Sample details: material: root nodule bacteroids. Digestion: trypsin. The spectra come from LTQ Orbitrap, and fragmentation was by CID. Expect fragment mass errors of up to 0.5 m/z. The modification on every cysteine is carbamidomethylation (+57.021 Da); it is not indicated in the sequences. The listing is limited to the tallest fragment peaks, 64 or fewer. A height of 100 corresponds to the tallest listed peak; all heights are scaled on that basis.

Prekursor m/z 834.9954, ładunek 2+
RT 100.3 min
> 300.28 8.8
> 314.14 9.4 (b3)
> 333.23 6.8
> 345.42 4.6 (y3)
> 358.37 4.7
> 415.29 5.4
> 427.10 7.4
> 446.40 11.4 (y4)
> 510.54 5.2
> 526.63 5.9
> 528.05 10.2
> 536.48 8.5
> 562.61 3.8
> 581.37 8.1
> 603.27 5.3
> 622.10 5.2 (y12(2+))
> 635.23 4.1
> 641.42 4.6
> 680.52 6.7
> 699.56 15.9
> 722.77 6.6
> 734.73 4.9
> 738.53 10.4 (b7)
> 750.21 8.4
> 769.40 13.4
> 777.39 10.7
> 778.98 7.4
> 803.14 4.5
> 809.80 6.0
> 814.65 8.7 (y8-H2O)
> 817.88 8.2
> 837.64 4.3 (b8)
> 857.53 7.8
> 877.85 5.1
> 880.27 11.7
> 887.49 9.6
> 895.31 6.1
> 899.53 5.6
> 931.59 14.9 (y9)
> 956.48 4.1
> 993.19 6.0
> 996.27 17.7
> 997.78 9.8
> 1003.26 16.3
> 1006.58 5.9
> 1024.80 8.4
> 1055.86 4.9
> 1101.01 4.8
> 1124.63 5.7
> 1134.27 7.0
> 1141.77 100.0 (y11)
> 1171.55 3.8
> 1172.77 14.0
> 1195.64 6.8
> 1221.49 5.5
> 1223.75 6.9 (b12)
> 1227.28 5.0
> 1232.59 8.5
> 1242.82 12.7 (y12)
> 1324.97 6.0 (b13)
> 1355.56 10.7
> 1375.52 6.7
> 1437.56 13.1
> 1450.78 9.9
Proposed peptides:
1. ALEITPLVGMVVTLGR (99%)
Calculated monoisotopic mass: 1667.9644 Da
Precursor error: +7.1 ppm
Share of listed intensity explained: 33%
Backbone bonds with an ion: 7 of 15
Order not fixed by the main ion series: A1-E3, P6-L7, G9-V12, L14-R16